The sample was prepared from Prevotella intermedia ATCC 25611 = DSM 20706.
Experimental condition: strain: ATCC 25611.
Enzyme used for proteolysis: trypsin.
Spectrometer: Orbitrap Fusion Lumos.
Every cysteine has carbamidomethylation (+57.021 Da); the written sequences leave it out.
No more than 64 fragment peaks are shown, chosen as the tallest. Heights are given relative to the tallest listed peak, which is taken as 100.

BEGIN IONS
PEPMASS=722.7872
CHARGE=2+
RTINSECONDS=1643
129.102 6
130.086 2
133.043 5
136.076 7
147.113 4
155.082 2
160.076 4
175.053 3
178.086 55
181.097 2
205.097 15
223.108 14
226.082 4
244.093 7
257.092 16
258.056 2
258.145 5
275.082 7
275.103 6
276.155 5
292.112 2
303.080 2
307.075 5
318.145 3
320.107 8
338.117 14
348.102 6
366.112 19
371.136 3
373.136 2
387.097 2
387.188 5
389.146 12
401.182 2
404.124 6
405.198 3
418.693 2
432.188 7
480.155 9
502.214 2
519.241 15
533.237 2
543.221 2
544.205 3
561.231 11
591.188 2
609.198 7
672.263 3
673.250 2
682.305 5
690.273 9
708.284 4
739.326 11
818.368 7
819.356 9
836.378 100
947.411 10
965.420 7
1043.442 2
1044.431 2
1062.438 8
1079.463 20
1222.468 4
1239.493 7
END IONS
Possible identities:
- [Acetyl]-YCNEPGYNEEK	85%
Calculated monoisotopic mass: 1443.5613 Da; Precursor error: -1.0 ppm; Cleavages seen: 10 of 10; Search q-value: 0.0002; Neutral mass: 1443.560 Da
Explained peaks:
147.113  y(1) +K
276.155  y(2) +E
405.198  y(3) +E
519.241  y(4) +N
682.305  y(5) +Y
739.326  y(6) +G
836.378  y(7) +P
418.693  y(7)^2
965.420  y(8) +E
1079.463  y(9) +N
1239.493  y(10) +C
366.112  b(2) +[Acetyl]-YC
480.155  b(3) +N
609.198  b(4) +E
129.102  y(1)-18
130.086  y(1)-17
258.145  y(2)-18
387.188  y(3)-18
502.214  y(4)-17
818.368  y(7)-18
819.356  y(7)-17
947.411  y(8)-18
1062.438  y(9)-17
1222.468  y(10)-17
348.102  b(2)-18
591.188  b(4)-18
178.086  a(1)
338.117  a(2)
155.082  internal-PG
226.082  internal-NE-18
244.093  internal-NE
275.082  internal-CN
318.145  internal-PGY
373.136  internal-NEE
404.124  internal-CNE
432.188  internal-PGYN
561.231  internal-PGYNE
690.273  internal-PGYNEE
133.043  immonium C(cam)
136.076  immonium Y